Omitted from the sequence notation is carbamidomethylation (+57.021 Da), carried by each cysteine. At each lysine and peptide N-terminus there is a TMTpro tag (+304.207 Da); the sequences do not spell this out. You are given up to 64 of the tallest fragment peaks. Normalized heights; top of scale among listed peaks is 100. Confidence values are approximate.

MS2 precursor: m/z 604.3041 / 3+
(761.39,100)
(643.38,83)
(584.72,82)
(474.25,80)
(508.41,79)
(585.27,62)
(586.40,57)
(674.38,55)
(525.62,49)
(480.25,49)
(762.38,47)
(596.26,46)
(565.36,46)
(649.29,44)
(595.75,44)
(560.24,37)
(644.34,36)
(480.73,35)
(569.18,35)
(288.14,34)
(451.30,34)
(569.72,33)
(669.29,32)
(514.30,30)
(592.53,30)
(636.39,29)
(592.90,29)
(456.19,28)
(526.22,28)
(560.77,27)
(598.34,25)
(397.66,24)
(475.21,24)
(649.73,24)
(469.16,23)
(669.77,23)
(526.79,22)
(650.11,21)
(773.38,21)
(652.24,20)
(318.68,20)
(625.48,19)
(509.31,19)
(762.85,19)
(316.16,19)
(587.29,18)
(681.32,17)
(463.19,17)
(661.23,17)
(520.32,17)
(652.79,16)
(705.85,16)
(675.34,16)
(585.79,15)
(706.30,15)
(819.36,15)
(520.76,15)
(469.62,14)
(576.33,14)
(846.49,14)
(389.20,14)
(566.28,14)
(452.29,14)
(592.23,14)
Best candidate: M[+15.9949]LPDCLSAEGELR
Posterior probability: 0.99
Molecular formula: C69[13C]7H128N18[15N]2O26S2
Mass error: -1.2 ppm
Explained intensity: 23%
Backbone bonds with an ion: 5 of 12
Protein match: Mitochondrial coenzyme A diphosphatase NUDT8 (NUDT8, Q8WV74)
Organism: Homo sapiens
Order taken from the database: M1-L2, P3-L6, A8-E9, G10-E11, L12-R13
Marked peaks: {"y2": 288.14, "y4": 474.25, "y4 M+1": 475.21, "b2": 565.36, "b2 M+1": 566.28, "b7++": 569.18, "prec-H2O+++": 598.34, "b9++": 669.29, "y6": 674.38, "y6 M+1": 675.34, "y7": 761.39}

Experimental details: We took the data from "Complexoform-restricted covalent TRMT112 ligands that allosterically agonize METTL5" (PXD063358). The sample was obtained from Homo sapiens. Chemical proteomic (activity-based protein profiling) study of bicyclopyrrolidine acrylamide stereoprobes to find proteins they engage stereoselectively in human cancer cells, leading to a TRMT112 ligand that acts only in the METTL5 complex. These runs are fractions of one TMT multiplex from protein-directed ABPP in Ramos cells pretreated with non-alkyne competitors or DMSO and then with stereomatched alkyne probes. The sample: strain: Ramos; material: cells; extract: streptavidin enrichment of probe-labelled proteins (protein-directed ABPP); method: TMT multiplex, MS3, Orbitrap; multiplexed conditions: DMSO or competitors FWG-1A, FWG-1B, FWG-2A, FWG-2B (50 µM, 3 h) followed by alkyne probes FWG-3A, FWG-3B, FWG-4A, FWG-4B (10 µM, 1 h); fraction: 06. The digestion used trypsin. Fragmentation technique: CID. Fragments were measured at unit resolution, so match them within 0.5 m/z.